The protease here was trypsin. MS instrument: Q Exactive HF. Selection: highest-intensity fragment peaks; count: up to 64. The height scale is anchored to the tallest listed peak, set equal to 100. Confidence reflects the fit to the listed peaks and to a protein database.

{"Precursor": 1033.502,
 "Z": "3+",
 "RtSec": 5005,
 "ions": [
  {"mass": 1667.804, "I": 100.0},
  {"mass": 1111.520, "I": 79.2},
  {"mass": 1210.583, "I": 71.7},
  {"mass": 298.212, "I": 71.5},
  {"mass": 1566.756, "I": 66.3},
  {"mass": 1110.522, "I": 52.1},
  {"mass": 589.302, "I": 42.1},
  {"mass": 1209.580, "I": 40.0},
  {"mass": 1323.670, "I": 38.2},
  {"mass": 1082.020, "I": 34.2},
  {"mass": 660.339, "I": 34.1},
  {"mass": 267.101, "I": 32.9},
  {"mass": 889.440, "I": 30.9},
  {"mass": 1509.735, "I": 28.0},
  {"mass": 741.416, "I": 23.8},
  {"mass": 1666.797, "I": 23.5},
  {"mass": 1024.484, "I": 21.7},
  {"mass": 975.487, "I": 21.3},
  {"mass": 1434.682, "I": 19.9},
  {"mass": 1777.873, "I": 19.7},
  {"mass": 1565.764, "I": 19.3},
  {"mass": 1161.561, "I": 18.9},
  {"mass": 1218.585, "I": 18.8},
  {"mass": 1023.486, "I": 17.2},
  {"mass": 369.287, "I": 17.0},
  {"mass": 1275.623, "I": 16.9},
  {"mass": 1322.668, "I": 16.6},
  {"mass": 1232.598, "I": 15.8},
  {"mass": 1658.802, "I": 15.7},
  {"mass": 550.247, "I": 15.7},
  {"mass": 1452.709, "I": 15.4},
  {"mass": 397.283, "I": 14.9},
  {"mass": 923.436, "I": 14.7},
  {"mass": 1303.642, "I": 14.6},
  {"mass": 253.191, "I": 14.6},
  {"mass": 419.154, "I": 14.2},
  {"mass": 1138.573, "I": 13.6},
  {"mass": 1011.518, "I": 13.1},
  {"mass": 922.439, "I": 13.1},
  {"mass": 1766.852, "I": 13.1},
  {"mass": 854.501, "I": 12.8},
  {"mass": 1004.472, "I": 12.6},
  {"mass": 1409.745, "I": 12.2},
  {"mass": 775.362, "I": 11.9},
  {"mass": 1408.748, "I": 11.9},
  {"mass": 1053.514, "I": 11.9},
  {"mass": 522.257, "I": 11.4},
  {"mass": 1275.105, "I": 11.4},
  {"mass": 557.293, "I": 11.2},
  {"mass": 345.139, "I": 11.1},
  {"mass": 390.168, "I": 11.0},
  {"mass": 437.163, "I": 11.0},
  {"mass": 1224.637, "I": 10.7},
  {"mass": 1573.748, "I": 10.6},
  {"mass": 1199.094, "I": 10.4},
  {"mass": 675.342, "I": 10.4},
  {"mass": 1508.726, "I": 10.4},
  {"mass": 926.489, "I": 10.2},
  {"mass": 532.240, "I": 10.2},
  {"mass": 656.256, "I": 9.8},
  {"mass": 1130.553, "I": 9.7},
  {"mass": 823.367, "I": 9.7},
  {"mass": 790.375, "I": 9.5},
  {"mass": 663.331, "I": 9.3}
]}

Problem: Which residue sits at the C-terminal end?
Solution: Lysine, K.

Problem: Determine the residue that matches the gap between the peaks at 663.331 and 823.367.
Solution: For a gap of 160.036, the match is cysteine (C) with carbamidomethylation, with residue mass 160.031.

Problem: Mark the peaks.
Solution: 675.34 [y(6)+]; 790.38 [y(7)+ +D]; 975.49 [y(9)+ +GK]; 1161.56 [y(10)+ +W]; 1232.60 [y(11)+ +A]; 1303.64 [y(12)+ +A]; 1434.68 [y(13)+ +M]; 1777.87 [y(16)+ +PFV]; 889.44 [y(16)++]; 1053.51 [y(19)++ +VND]; 1082.02 [y(20)++ +G]; 1138.57 [y(21)++ +I]; 1218.59 [y(22)++ +C(cam)]; 1275.11 [y(23)++ +I]; 437.16 [b(4)+]; 550.25 [b(5)+ +I]; 663.33 [b(6)+ +I]; 823.37 [b(7)+ +C(cam)]; 1209.58 [y(22)-H2O++]; 1322.67 [y(24)-H2O++]; 419.15 [b(4)-H2O+]; 532.24 [b(5)-H2O+]; 522.26 [a(5)+]

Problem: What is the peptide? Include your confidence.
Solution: GYSEIIC(cam)IGVNDPFVMAAWGKDQNTQGK
Match confidence: 90%
Could also be: -
Likely also present: LALVTGGEIVSTFDAPDMVK/2 at m/z 1032.04, with 298.21 [b(3)+]; 397.28 [b(4)+]; 589.30 [y(5)+]; 660.34 [y(6)+]; 741.42 [b(8)+]; 775.36 [y(7)+]; 854.50 [b(9)+]; 922.44 [y(8)+]; 1023.49 [y(9)+]; 1110.52 [y(10)+]; 1508.73 [y(14)+]; 1565.76 [y(15)+]; 1666.80 [y(16)+]